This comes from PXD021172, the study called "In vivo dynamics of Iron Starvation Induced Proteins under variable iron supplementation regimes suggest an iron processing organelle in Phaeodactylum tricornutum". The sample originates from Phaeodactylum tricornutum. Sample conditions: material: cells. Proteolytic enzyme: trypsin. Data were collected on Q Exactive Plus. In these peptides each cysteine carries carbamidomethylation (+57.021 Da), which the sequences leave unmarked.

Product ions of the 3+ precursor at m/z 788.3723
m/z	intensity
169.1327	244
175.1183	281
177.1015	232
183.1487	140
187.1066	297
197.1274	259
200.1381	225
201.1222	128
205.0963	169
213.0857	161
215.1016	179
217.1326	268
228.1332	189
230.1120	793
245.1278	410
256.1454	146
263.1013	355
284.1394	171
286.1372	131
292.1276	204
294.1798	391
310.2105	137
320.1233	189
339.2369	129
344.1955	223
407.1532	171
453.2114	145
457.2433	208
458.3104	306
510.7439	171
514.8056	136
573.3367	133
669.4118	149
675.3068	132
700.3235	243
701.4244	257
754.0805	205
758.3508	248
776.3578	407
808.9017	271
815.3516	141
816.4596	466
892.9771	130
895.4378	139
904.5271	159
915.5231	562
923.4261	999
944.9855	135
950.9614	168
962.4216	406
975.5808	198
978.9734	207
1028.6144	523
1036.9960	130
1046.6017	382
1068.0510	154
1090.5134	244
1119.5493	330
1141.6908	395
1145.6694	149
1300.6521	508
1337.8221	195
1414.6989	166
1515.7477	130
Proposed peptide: SGFDGPWTTNPLKFDNEYFK (99%)
Formula: C111H151N25O33 | Precursor mass error: +1.9 ppm | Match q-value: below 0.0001 | Protein match: Plant heme peroxidase family profile domain-containing protein (PTTT1_LOCUS8944, A0A8J9S1J7) | Taxon: Phaeodactylum tricornutum | Order not fixed by the main ion series: S1-F3, G5-W7, P11-L12, N16-E17, F19-K20
Assigned peaks: b3 = 292.1276; y2 = 294.1798; internal GFD = 320.1233; internal PLK = 339.2369; b4 = 407.1532; y3 = 457.2433; y5 = 700.3235; y13 2+ = 808.9017; y6 = 815.3516; y7 = 962.4216; y16 2+ = 978.9734; y8 = 1090.5134; y10 = 1300.6521; y11 = 1414.6989; y12 = 1515.7477